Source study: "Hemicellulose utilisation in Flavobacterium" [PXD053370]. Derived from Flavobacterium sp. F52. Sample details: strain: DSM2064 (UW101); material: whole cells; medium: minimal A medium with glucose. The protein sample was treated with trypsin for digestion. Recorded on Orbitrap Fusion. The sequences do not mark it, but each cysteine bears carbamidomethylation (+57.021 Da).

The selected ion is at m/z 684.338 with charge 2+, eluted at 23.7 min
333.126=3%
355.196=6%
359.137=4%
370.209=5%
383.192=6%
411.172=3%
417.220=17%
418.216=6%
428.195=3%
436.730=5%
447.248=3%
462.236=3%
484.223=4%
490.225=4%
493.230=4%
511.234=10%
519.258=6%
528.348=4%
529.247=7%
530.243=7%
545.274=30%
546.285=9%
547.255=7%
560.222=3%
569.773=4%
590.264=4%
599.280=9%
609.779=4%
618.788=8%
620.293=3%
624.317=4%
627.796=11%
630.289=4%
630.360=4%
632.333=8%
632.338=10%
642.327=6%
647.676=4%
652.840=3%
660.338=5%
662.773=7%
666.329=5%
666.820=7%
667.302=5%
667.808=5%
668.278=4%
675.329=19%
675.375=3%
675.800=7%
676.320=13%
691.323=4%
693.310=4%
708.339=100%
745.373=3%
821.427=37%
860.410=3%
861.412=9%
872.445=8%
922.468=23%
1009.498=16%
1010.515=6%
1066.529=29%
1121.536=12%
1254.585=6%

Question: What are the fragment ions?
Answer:
m/z 417.22: y4
m/z 545.27: y5 +Q
m/z 708.34: y6 +Y
m/z 821.43: y7 +I
m/z 922.47: y8 +T
m/z 1009.50: y9 +S
m/z 1066.53: y10 +G
m/z 599.28: y11++ +M
m/z 1254.59: y12 +G
m/z 627.80: y12++
m/z 547.26: b6
m/z 660.34: b7 +I
m/z 691.32: y6-NH3
m/z 618.79: y12-H2O++
m/z 428.20: b5-H2O
m/z 529.25: b6-H2O
m/z 642.33: b7-H2O
m/z 519.26: a6
m/z 632.34: a7
m/z 675.33: precursor-H2O++
m/z 462.24: int IYQG

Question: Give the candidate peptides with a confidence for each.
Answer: IGMGSTIYQGANR, probability 99%

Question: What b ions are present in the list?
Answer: b6 and b7.

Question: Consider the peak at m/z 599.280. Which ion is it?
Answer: The peak at m/z 599.280 belongs to y11++, i.e. the last 11 residues (MGSTIYQGANR), charge 2+.